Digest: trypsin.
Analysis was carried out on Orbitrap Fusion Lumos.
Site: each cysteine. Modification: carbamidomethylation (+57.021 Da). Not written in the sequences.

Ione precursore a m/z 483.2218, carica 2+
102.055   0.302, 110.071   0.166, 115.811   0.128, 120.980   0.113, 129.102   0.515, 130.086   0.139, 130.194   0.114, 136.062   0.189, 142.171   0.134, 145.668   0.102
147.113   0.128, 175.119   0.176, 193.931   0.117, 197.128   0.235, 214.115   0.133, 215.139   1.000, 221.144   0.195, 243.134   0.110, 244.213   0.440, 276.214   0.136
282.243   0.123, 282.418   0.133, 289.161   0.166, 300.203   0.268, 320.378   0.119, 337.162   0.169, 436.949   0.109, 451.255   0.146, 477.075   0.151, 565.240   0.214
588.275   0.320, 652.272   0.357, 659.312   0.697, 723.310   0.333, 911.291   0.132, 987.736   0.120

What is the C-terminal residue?
That is arginine (R).

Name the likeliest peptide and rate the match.
EIASDAM[+15.9949]GR
Conf.: firm, 99%
Could also be: none in contention

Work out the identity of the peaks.
- 102.06: a1
- 175.12: y1
- 215.14: a2
- 243.13: b2
- 565.24: y5
- 588.28: y6-CH4SO
- 652.27: y6
- 659.31: y7-CH4SO
- 723.31: y7

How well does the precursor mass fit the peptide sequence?
Calculated m/z: 483.2215; error: +0.7 ppm.